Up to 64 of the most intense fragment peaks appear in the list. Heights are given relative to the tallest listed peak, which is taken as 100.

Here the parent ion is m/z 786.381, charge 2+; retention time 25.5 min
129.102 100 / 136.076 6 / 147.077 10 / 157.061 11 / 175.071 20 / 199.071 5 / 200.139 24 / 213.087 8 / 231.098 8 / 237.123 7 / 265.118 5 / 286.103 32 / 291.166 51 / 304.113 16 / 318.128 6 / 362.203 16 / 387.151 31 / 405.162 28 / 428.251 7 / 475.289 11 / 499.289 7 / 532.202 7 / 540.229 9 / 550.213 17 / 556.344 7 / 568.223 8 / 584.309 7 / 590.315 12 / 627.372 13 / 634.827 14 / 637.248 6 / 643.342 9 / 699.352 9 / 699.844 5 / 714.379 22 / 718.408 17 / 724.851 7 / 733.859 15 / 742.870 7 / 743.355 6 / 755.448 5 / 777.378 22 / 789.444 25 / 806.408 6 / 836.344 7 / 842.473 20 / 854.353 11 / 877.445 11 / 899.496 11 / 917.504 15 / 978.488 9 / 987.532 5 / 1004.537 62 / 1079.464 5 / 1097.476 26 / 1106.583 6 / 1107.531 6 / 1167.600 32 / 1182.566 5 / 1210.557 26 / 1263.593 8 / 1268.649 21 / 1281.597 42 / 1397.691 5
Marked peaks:
y3 291.166
y4 362.203
y5 475.289
y6 590.315
y7 718.408
y8 789.444
y9 917.504
y10 1004.537
y11 1167.600
y11++ 584.309
y12 1268.649
y12++ 634.827
y13 1397.691
y13++ 699.352
y14++ 742.870
b2 175.071
b3 304.113
b4 405.162
b5 568.223
b8 854.353
b10 1097.476
b11 1210.557
b12 1281.597
b14++ 733.859
y9-H2O 899.496
b2-H2O 157.061
b3-H2O 286.103
b4-H2O 387.151
b5-H2O 550.213
b6-H2O 637.248
b8-H2O 836.344
b10-H2O 1079.464
b12-H2O 1263.593
b14-H2O++ 724.851
a2 147.077
a5 540.229
a11 1182.566
precursor-H2O++ 777.378
internal AK 200.139
internal ET-H2O 213.087
internal ET 231.098
internal TY-CO 237.123
internal TY 265.118
internal SET 318.128
internal AKDL 428.251
Imm-Y 136.076
Candidates, best first:
1) SSETYSQAKDLAKGS [99%]
PTMs: none; Formula: C65H106N18O27; Theoretical neutral mass: 1570.7475 Da; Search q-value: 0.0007; Protein match: RNA cytosine C(5)-methyltransferase NSUN2 (NSUN2, Q08J23); Location: 642-656

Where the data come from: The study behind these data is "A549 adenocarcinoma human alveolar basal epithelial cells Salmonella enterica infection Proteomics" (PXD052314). The study covers Escherichia coli and Homo sapiens. Experimental condition: strain: A549; material: cells. Proteolytic digestion was not part of the sample preparation. Fragmentation was carried out by HCD, with Orbitrap Exploris 480 as the instrument.